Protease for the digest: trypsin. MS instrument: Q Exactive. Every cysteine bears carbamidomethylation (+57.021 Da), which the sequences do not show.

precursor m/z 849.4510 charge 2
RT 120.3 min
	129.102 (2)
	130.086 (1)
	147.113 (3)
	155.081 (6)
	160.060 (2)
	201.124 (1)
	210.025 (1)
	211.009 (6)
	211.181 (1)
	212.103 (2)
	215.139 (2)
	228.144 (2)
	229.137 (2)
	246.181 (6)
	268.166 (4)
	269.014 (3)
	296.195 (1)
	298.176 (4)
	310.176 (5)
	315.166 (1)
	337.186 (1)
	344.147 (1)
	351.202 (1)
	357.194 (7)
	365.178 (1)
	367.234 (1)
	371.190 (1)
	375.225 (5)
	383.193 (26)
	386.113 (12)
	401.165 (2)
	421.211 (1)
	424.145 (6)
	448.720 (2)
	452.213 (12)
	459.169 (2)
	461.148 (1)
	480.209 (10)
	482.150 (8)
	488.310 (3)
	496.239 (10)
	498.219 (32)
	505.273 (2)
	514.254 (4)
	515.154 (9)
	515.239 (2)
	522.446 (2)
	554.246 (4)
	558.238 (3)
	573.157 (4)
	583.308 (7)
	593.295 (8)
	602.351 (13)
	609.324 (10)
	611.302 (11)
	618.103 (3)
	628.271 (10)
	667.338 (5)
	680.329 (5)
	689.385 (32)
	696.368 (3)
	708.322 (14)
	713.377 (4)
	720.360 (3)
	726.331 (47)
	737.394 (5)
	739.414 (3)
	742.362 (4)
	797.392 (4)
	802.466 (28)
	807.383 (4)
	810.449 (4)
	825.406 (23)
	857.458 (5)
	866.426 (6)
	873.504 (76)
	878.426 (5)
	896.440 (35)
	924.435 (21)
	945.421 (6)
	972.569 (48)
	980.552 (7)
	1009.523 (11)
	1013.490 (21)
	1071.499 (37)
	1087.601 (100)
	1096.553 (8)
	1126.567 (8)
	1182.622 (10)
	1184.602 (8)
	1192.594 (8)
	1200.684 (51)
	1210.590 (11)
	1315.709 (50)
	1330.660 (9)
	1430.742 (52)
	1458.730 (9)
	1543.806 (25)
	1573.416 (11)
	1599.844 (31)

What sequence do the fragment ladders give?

In neutral form, the 2+ precursor at m/z 849.4510 has a mass of 1696.887 Da.

y series, C-terminal end first, starting from the mass of water plus a proton (19.018):
y1 147.113: +128.095 = K
y2 246.181: +99.068 = V
y3 375.225: +129.044 = E
y4 488.310: +113.085 = L/I
y5 602.351: +114.041 = N
y6 689.385: +87.034 = S
y7 802.466: +113.081 = L/I
y8 873.504: +71.038 = A
y9 972.569: +99.065 = V
y10 1087.601: +115.032 = D
y11 1200.684: +113.083 = L/I
y12 1315.709: +115.025 = D
y13 1430.742: +115.033 = D
Step from the last y ion to MH+: 267.15 = a gap, left open

In the b series, reading runs from the N-terminus and begins at a proton (1.007):
b2 155.081: +154.074 = tentatively G + P, order unknown
b3 268.166: +113.085 = L/I
b4 383.193: +115.027 = D
b5 498.219: +115.026 = D
b6 611.302: +113.083 = L/I
b7 726.331: +115.029 = D
b8 825.406: +99.075 = V
b9 896.440: +71.034 = A
b10 1009.523: +113.083 = L/I
b11 1096.553: +87.030 = S
b12 1210.590: +114.037 = N

These singly charged ions give only part of the sequence: <154.074>LDDLDVALSNLEVK. L is written for L/I.

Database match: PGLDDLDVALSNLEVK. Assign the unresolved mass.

154.074: PG, 154.074 by calculation
The whole peptide comes to 1696.888 Da, against 1696.887 measured.

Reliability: confident
Fragment assignments: 129.102: y1-H2O+; 130.086: y1-NH3+; 147.113: y1+; 155.081: b2+; 201.124: internal-LS; 246.181: y2+; 268.166: b3+; 315.166: internal-LSN; 344.147: internal-LDD; 365.178: b4-H2O+; 375.225: y3+; 383.193: b4+; 401.165: internal-GLDD; 459.169: internal-DDLD; 480.209: b5-H2O+; 488.310: y4+; 498.219: b5+; 583.308: a6+; 593.295: b6-H2O+; 602.351: y5+; 611.302: b6+; 689.385: y6+; 708.322: b7-H2O+; 726.331: b7+; 802.466: y7+; 807.383: b8-H2O+; 825.406: b8+; 873.504: y8+; 878.426: b9-H2O+; 896.440: b9+; 972.569: y9+; 1009.523: b10+; 1087.601: y10+; 1096.553: b11+; 1192.594: b12-H2O+; 1200.684: y11+; 1210.590: b12+; 1315.709: y12+; 1430.742: y13+